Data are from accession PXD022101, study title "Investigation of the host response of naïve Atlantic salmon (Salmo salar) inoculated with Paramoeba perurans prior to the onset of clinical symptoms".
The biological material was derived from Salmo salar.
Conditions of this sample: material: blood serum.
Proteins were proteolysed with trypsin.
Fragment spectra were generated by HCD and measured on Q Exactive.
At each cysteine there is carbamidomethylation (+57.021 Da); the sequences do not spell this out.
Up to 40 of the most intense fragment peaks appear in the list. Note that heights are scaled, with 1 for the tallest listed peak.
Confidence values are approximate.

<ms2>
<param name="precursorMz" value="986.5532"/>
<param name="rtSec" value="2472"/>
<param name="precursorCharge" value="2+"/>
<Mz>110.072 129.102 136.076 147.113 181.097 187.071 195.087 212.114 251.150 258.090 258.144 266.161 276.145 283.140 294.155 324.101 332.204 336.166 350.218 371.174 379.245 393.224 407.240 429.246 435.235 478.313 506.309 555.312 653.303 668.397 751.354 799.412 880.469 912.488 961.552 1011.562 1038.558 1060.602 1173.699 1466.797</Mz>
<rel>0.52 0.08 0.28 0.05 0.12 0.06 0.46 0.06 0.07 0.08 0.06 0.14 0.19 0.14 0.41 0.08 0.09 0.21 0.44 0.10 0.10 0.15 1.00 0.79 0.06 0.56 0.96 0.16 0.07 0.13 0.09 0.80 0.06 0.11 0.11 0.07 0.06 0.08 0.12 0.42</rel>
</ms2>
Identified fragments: y1 +K = 147.113, y4 +PGQ = 429.246, y7 +PCL = 799.412, y8 +I = 912.488, y9 +V = 1011.562, y14 = 1466.797, b3 +VLH = 350.218, b4 +G = 407.240, b5 +V = 506.309, b10 = 961.552, b12 +VI = 1173.699, y1-18 = 129.102, y2-17 = 258.144, b3-18 = 332.204, a4 = 379.245, a5 = 478.313, internal HG = 195.087, internal LH = 251.150, internal PC = 258.090, internal PGQ = 283.140, internal HGV = 294.155, internal IPC = 371.174, internal PGSTLV = 555.312, internal PCLPGQ = 653.303, immonium H = 110.072
Best candidate: VLHGVPGSTLVIPCLPGQK (prob. 99%)
Modifications: only the fixed ones | Chemical formula: C89H150N24O24S | Precursor error: -2.9 ppm | Intensity explained: 81% | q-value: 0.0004 | From protein: Plasma protease C1 inhibitor (LOC106602690, A0A1S3RGH0) | Protein positions: 24-42 | Organism: Salmo salar | Observed mass: 1971.092 Da | Cleavage: one end was not made by the enzyme